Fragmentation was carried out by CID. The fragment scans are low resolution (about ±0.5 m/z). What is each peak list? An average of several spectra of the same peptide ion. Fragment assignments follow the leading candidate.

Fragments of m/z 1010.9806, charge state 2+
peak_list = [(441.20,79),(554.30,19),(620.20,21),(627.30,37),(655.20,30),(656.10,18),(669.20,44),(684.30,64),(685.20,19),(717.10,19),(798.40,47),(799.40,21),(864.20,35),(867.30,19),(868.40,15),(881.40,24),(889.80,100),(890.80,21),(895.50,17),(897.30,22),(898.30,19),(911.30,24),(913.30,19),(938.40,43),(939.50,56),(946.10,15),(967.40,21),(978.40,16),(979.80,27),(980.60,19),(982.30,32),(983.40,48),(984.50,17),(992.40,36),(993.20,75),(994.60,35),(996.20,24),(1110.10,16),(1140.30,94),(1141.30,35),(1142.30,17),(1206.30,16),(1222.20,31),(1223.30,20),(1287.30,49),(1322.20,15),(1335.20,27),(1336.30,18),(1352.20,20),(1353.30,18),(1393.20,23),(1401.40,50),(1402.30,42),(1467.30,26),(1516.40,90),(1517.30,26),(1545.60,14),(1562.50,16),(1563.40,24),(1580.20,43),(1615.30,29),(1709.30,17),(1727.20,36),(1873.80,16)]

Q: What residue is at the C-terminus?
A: The residue is lysine (K).

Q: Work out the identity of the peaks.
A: 441.20: y3+ +FFK, 554.30: y4+ +I, 669.20: y5+ +D, 798.40: y6+ +E, 911.30: y7+ +L, 1140.30: y9+ +DN, 1287.30: y10+ +F, 1401.40: y11+ +N, 1516.40: y12+ +D, 1615.30: y13+ +V, 889.80: y14++ +Y, 620.20: b5+, 996.20: b8+ +NFD, 1110.10: b9+ +N, 1352.20: b11+ +LE, 1467.30: b12+ +D, 717.10: b6-NH3+, 864.20: b7-NH3+, 1206.30: b10-NH3+, 1335.20: b11-NH3+, 1562.50: b13-H2O+, 1563.40: b13-NH3+, 799.40: y6+ 13C, 1141.30: y9+ 13C, 1336.30: b11-NH3+ 13C, 1353.30: b11+ 13C, 1402.30: y11+ 13C, 1517.30: y12+ 13C

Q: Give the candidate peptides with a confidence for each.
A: LEYVDNFDNLEDIFFK
Confidence: 99%

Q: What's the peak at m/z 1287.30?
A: That peak, m/z 1287.30, is y10+: the last 10 residues (FDNLEDIFFK), charge 1+.